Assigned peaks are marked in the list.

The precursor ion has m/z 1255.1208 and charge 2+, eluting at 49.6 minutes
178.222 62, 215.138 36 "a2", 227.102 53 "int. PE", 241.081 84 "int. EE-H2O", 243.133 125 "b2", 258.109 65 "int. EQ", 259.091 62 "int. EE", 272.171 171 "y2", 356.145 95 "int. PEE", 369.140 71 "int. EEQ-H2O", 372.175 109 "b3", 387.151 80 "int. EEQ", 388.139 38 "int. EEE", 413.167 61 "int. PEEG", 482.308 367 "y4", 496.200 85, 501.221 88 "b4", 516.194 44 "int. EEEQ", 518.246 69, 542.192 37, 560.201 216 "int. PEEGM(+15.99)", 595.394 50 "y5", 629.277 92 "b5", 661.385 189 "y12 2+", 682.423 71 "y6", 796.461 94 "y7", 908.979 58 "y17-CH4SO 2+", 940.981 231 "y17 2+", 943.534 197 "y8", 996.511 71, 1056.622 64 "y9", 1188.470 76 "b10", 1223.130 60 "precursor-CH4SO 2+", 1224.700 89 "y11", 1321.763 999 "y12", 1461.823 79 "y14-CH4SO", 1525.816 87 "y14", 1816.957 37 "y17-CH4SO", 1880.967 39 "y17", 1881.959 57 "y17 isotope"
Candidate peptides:
1. IEEEQPEEGM(+15.99)PPAIFNSLPLPR - 99%
Formula: C111H173N27O37S
Calculated monoisotopic mass: 2508.2206 Da
Intensity explained: 93%
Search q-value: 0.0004
Precursor neutral mass: 2508.227 Da

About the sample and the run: The sample: run type: standard; material: synthetic tryptic peptide pool. Instrument = Orbitrap Fusion ETD; fragmentation = HCD. Source: synthetic peptides.